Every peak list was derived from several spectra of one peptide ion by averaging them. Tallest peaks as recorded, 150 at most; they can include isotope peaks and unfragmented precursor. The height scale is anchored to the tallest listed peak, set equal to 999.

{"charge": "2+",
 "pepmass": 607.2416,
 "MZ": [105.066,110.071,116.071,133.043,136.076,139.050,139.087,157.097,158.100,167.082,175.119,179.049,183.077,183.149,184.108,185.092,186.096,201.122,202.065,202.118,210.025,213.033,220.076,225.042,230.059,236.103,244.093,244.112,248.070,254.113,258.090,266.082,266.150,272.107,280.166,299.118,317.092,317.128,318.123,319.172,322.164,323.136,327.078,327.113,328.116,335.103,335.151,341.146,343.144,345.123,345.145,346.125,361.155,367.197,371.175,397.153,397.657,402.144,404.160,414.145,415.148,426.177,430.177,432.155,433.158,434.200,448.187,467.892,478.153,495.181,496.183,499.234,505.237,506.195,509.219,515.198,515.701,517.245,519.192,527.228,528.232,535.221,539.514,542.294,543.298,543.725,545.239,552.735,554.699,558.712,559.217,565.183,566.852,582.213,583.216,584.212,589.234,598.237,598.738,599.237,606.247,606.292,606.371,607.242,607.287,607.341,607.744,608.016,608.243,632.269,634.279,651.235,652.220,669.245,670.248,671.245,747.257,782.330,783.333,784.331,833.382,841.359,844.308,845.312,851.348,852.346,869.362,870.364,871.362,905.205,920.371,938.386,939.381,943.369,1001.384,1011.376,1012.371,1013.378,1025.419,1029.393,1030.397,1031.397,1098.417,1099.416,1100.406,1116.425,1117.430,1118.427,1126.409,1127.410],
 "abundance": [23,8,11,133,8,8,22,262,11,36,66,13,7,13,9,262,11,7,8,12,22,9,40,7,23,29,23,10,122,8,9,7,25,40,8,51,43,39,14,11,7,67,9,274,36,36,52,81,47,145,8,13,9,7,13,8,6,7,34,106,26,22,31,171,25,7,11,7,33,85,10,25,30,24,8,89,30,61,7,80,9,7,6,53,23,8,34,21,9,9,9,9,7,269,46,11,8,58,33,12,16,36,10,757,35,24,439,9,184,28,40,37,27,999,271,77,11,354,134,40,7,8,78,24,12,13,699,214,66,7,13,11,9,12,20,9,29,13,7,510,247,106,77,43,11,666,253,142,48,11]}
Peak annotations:
669.245 → y5
607.242 → precursor²⁺
869.362 → y7
1116.425 → y9
1029.393 → y8
607.744 → precursor²⁺ M+1
782.330 → y6
327.113 → b3-H2O
670.248 → y5 M+1
582.213 → y4
157.097 → a2
185.092 → b2
1117.430 → y9 M+1
1030.397 → y8 M+1
870.364 → y7 M+1
608.243 → precursor²⁺ M+2
432.155 → b4
345.123 → b3
1118.427 → y9 M+2
783.333 → y6 M+1
133.043 → C(cam) immonium
248.070 → internal-SC(cam)
414.145 → b4-H2O
1031.397 → y8 M+2
515.198 → y8²⁺
495.181 → y3
527.228 → b5-H2O
1098.417 → y9-H2O
671.245 → y5 M+2
175.119 → y1
871.362 → y7 M+2
517.245 → a5
598.237 → precursor-H2O²⁺
335.151 → y2
343.144 → internal-C(cam)SI-H2O
583.216 → y4 M+1
1099.416 → y9-H2O M+1
317.092 → internal-SC(cam)S-H2O
784.331 → y6 M+2
220.076 → internal-SC(cam)-CO
317.128 → a3
651.235 → y5-H2O
335.103 → internal-SC(cam)S
167.082 → b2-H2O
328.116 → b3-H2O M+1
545.239 → b5
404.160 → a4
478.153 → y3-NH3
598.738 → precursor-H2O²⁺ M+1
515.701 → y8²⁺ M+1
1012.371 → y8-NH3
632.269 → b6
652.220 → y5-NH3
415.148 → b4-H2O M+1
433.158 → b4 M+1
506.195 → y8-H2O²⁺
230.059 → internal-SC(cam)-H2O
426.177 → y7-H2O²⁺
318.123 → y2-NH3
346.125 → b3 M+1
1013.378 → y8-NH3 M+1
852.346 → y7-H2O M+1
851.348 → y7-H2O
599.237 → precursor-H2O²⁺ M+2
1100.406 → y9-H2O M+2
448.187 → internal-SC(cam)SI
584.212 → y4 M+2
158.100 → a2 M+1
186.096 → b2 M+1
496.183 → y3 M+1
559.217 → y9²⁺ M+1
558.712 → y9²⁺
361.155 → internal-C(cam)SI
1011.376 → y8-H2O
528.232 → b5-H2O M+1
565.183 → y4-NH3
201.122 → internal-SI
Top hit: PSC(cam)SISSC(cam)C(cam)R
Confidence: very strong, 99%
Molecular formula: C44H76N16O18S3; Calculated mass: 1212.4686 Da; Share of listed intensity explained: 88%; Order taken from the database: none

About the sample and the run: This one is from Homo sapiens. The experiment used HCD for fragmentation.